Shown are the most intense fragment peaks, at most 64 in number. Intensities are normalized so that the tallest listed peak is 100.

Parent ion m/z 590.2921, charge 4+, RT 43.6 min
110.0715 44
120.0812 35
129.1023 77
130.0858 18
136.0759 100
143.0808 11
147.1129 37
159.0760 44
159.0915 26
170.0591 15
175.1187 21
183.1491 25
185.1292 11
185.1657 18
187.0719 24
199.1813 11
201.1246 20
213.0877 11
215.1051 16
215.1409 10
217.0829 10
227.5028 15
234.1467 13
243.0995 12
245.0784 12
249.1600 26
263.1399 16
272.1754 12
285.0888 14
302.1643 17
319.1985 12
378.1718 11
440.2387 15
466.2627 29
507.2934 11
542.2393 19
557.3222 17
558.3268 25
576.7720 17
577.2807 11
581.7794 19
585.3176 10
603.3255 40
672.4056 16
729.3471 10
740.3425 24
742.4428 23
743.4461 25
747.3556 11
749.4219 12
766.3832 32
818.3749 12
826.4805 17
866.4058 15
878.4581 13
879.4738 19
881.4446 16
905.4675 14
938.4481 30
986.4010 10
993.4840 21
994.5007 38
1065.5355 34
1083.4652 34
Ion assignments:
147.11,y1
319.20,y3
466.26,y4
603.33,y5
302.16,y5^2+
766.38,y6
879.47,y7
440.24,y7^2+
994.50,y8
1065.54,y9
740.34,b12^2+
129.10,y1-H2O
130.09,y1-NH3
585.32,y5-H2O
110.07,imm. H
120.08,imm. F
136.08,imm. Y
Peptide: KVEQC[Carbamidomethyl]KDEYLADLYHFATK
ID confidence: 0.90
Modifications: carbamidomethylation on C5 | Calculated monoisotopic mass: 2357.1362 Da | Precursor mass error: +1.3 ppm | Protein match: SH3 domain binding protein 1 (SH3BP1, E1BH11) | Protein positions: 199-217 | Neutral mass: 2357.139 Da

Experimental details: The sample analysed here came from Bos taurus. Conditions of this sample: strain: Holstein; material: rumen epithelium. Protease for the digest: trypsin. Instrument: Q Exactive HF, HCD.